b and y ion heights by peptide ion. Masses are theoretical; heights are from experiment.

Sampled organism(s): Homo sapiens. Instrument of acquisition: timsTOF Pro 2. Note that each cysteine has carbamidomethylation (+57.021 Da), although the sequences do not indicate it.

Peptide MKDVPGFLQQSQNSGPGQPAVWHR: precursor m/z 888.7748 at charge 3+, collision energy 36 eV
* 375.170 (Intensität 41) "b3"
* 383.211 (Intensität 35) "y6²⁺"
* 474.238 (Intensität 87) "b4"
* 508.765 (Intensität 100) "b9²⁺"
* 524.278 (Intensität 47) "y9²⁺"
* 552.789 (Intensität 28) "y10²⁺"
* 572.795 (Intensität 77) "b10²⁺"
* 628.312 (Intensität 9) "b6"
* 668.363 (Intensität 42) "y5"
* 765.415 (Intensität 9) "y6"
* 775.381 (Intensität 43) "b7"
* 780.877 (Intensität 30) "b14²⁺"
* 888.465 (Intensität 62) "b8"
* 888.930 (Intensität 32) "y16²⁺"
* 950.495 (Intensität 9) "y8"
* 1047.548 (Intensität 27) "y9"
* 1084.034 (Intensität 63) "b21²⁺"
* 1096.043 (Intensität 41) "y20²⁺"
* 1104.570 (Intensität 40) "y10"
* 1203.091 (Intensität 56) "y22²⁺"
* 1617.769 (Intensität 20) "b15"

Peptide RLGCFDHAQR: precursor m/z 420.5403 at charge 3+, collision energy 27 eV
* 303.178 (Intensität 94) "y2"
* 374.215 (Intensität 82) "y3"
* 487.245 (Intensität 50) "b4"
* 634.313 (Intensität 52) "b5"
* 749.340 (Intensität 100) "b6"
* 886.399 (Intensität 40) "b7"

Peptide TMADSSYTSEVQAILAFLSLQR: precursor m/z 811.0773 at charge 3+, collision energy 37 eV
* 416.262 (Intensität 29) "y3"
* 503.294 (Intensität 14) "y4"
* 506.192 (Intensität 100) "b5"
* 593.224 (Intensität 63) "b6"
* 616.378 (Intensität 84) "y5"
* 756.287 (Intensität 31) "b7"
* 763.446 (Intensität 69) "y6"
* 834.483 (Intensität 34) "y7"
* 857.335 (Intensität 31) "b8"
* 947.567 (Intensität 40) "y8"
* 1060.651 (Intensität 34) "y9"
* 1073.409 (Intensität 63) "b10"
* 1131.688 (Intensität 91) "y10"
* 1172.478 (Intensität 36) "b11"
* 1371.573 (Intensität 59) "b13"

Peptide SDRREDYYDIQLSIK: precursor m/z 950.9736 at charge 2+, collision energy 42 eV
* 347.229 (Intensität 46) "y3"
* 460.313 (Intensität 59) "y4"
* 515.268 (Intensität 44) "b4"
* 588.372 (Intensität 23) "y5"
* 701.456 (Intensität 100) "y6"
* 979.546 (Intensität 20) "y8"
* 1085.465 (Intensität 19) "b8"
* 1200.492 (Intensität 24) "b9"
* 1257.636 (Intensität 46) "y10"

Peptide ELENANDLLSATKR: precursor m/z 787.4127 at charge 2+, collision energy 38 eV
* 404.262 (Intensität 100) "y3"
* 475.299 (Intensität 42) "y4"
* 557.257 (Intensität 64) "b5"
* 562.331 (Intensität 15) "y5"
* 788.499 (Intensität 27) "y7"
* 1017.569 (Intensität 13) "y9"
* 1088.606 (Intensität 74) "y10"
* 1202.649 (Intensität 12) "y11"
* 1331.691 (Intensität 14) "y12"

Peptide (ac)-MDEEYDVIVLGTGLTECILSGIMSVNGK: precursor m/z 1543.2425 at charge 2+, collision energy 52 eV
* 748.402 (Intensität 76) "y7"
* 1037.413 (Intensität 100) "b8"
* 1136.482 (Intensität 16) "b9"
* 1249.566 (Intensität 37) "b10"
* 1407.635 (Intensität 57) "b12"

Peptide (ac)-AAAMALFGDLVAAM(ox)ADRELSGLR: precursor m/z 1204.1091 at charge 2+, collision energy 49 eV
* 830.484 (Intensität 100) "y7"
* 1003.492 (Intensität 19) "b10"
* 1163.584 (Intensität 50) "y10"
* 1173.597 (Intensität 36) "b12"
* 1234.621 (Intensität 17) "y11"
* 1391.670 (Intensität 19) "b14"

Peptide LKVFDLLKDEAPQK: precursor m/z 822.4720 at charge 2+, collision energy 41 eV
* 242.186 (Intensität 17) "b2"
* 275.171 (Intensität 52) "y2"
* 341.255 (Intensität 27) "b3"
* 372.224 (Intensität 100) "y3"
* 443.261 (Intensität 44) "y4"
* 488.323 (Intensität 28) "b4"
* 572.304 (Intensität 33) "y5"
* 603.350 (Intensität 34) "b5"
* 687.331 (Intensität 15) "y6"
* 716.434 (Intensität 17) "b6"
* 815.426 (Intensität 42) "y7"
* 829.518 (Intensität 7) "b7"
* 928.510 (Intensität 17) "y8"
* 957.613 (Intensität 24) "b8"
* 1041.594 (Intensität 39) "y9"
* 1072.640 (Intensität 28) "b9"
* 1156.621 (Intensität 49) "y10"
* 1201.683 (Intensität 7) "b10"
* 1272.720 (Intensität 7) "b11"
* 1303.689 (Intensität 15) "y11"
* 1402.758 (Intensität 15) "y12"
* 1497.831 (Intensität 7) "b13"

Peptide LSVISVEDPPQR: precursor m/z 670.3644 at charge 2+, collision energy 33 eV
* 300.192 (Intensität 12) "b3"
* 400.230 (Intensität 8) "y3"
* 413.276 (Intensität 12) "b4"
* 497.283 (Intensität 100) "y4"
* 500.308 (Intensität 21) "b5"
* 599.376 (Intensität 4) "b6"
* 612.310 (Intensität 8) "y5"
* 741.353 (Intensität 28) "y6"
* 840.421 (Intensität 15) "y7"
* 843.446 (Intensität 17) "b8"
* 927.453 (Intensität 33) "y8"
* 1040.537 (Intensität 22) "y9"
* 1139.605 (Intensität 14) "y10"
* 1226.638 (Intensität 4) "y11"

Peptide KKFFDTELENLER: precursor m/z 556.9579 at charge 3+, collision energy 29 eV
* 257.197 (Intensität 28) "b2"
* 304.162 (Intensität 54) "y2"
* 333.684 (Intensität 71) "b5²⁺"
* 387.211 (Intensität 25) "y6²⁺"
* 404.266 (Intensität 39) "b3"
* 417.246 (Intensität 71) "y3"
* 448.729 (Intensität 23) "b7²⁺"
* 502.256 (Intensität 8) "y8²⁺"
* 505.271 (Intensität 16) "b8²⁺"
* 531.289 (Intensität 76) "y4"
* 660.331 (Intensität 100) "y5"
* 666.361 (Intensität 66) "b5"
* 773.415 (Intensität 80) "y6"
* 896.451 (Intensität 8) "b7"
* 902.458 (Intensität 8) "y7"
* 1003.505 (Intensität 10) "y8"
* 1009.535 (Intensität 25) "b8"

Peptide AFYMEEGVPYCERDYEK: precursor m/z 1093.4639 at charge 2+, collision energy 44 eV
* 382.176 (Intensität 67) "b3"
* 513.217 (Intensität 44) "b4"
* 828.323 (Intensität 100) "b7"
* 927.392 (Intensität 81) "b8"
* 999.420 (Intensität 51) "y7"
* 1259.536 (Intensität 40) "y9"
* 1358.604 (Intensität 23) "y10"
* 1544.669 (Intensität 23) "y12"

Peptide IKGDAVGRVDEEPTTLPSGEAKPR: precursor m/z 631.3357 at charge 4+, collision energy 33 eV
* 372.704 (Intensität 47) "y7²⁺"
* 400.267 (Intensität 65) "y3"
* 414.235 (Intensität 11) "b4"
* 421.230 (Intensität 62) "y8²⁺"
* 471.304 (Intensität 11) "y4"
* 477.772 (Intensität 95) "y9²⁺"
* 584.340 (Intensität 29) "b6"
* 600.346 (Intensität 28) "y5"
* 635.325 (Intensität 48) "b12²⁺"
* 657.368 (Intensität 30) "y6"
* 683.852 (Intensität 46) "b13²⁺"
* 734.376 (Intensität 76) "b14²⁺"
* 744.400 (Intensität 54) "y7"
* 784.899 (Intensität 72) "b15²⁺"
* 841.441 (Intensität 11) "b16²⁺"
* 841.453 (Intensität 76) "y8"
* 1019.532 (Intensität 12) "y19²⁺"
* 1112.564 (Intensität 100) "y21²⁺"
* 1253.685 (Intensität 32) "y12"
* 1269.643 (Intensität 22) "b12"